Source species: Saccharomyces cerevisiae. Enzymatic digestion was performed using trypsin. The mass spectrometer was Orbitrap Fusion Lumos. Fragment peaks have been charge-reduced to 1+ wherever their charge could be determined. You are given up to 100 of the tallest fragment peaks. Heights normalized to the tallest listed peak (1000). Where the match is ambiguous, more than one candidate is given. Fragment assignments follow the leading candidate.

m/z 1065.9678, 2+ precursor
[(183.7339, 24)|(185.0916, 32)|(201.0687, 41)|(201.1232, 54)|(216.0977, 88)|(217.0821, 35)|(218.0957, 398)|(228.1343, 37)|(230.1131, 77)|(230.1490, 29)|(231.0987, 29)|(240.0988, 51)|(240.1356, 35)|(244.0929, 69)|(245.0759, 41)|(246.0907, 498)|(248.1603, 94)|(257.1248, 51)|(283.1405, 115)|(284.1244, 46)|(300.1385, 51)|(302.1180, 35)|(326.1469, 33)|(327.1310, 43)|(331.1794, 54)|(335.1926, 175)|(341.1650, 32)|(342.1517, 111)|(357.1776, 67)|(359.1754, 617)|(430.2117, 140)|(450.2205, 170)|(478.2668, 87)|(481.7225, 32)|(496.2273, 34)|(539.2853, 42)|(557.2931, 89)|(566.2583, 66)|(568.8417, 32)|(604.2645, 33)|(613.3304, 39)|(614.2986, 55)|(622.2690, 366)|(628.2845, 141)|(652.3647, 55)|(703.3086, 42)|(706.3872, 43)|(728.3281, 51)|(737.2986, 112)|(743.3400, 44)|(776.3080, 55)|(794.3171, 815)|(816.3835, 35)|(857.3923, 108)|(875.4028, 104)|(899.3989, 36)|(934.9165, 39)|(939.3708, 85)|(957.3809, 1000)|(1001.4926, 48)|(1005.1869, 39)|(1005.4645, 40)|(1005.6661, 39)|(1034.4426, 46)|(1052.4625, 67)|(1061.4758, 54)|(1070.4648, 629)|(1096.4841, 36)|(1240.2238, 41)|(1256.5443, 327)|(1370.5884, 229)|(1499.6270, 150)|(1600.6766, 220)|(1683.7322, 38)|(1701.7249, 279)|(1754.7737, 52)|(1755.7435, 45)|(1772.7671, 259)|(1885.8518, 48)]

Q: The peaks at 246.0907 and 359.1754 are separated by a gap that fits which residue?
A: Difference 113.0847, in line with leucine or isoleucine (L/I) (residue mass 113.0841).

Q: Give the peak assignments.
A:
- 248.16: y2 +TK
- 335.19: y3 +S
- 450.22: y4 +D
- 622.27: y6 +GD
- 737.30: y7 +D
- 794.32: y8 +G
- 957.38: y9 +Y
- 1070.46: y10 +L
- 1256.54: y11 +W
- 1370.59: y12 +N
- 1499.63: y13 +E
- 1600.68: y14 +T
- 1701.72: y15 +T
- 1772.77: y16 +A
- 1885.85: y17 +L
- 246.09: b2 +NM
- 359.18: b3 +L
- 430.21: b4 +A
- 1061.48: b9
- 230.15: y2-H2O
- 776.31: y8-H2O
- 939.37: y9-H2O
- 1052.46: y10-H2O
- 1755.74: y16-NH3
- 934.92: y17-NH3++
- 341.17: b3-H2O
- 342.15: b3-NH3
- 614.30: b6-H2O
- 743.34: b7-H2O
- 218.10: a2
- 331.18: a3
- 216.10: int EN-CO
- 231.10: int TE
- 244.09: int EN

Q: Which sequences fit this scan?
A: NMLATTENWLYGDGDDSTK
Certainty: 0.99